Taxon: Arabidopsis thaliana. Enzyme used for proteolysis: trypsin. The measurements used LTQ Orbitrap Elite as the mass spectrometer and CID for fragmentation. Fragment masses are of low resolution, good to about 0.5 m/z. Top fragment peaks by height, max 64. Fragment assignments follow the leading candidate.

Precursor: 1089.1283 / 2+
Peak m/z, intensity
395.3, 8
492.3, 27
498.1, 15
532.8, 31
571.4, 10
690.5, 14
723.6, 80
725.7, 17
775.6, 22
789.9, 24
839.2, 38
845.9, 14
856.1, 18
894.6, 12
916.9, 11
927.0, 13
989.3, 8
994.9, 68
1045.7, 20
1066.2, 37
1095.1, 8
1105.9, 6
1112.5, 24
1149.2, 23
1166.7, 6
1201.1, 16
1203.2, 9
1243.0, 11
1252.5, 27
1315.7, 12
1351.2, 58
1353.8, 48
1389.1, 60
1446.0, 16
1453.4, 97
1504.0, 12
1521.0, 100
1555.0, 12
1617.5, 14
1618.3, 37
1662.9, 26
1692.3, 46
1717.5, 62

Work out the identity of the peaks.
  725.7 y7
  994.9 y10
  498.1 y10^2
  1203.2 y12
  1389.1 y13
  1504.0 y14
  1618.3 y15
  989.3 y18^2
  1045.7 y19^2
  1112.5 b9
  1353.8 b12
  775.6 b14^2
  1662.9 b15
  1166.7 b10-17

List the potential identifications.
1. SLFLVNDWHAGLVPILLAAK - 0.99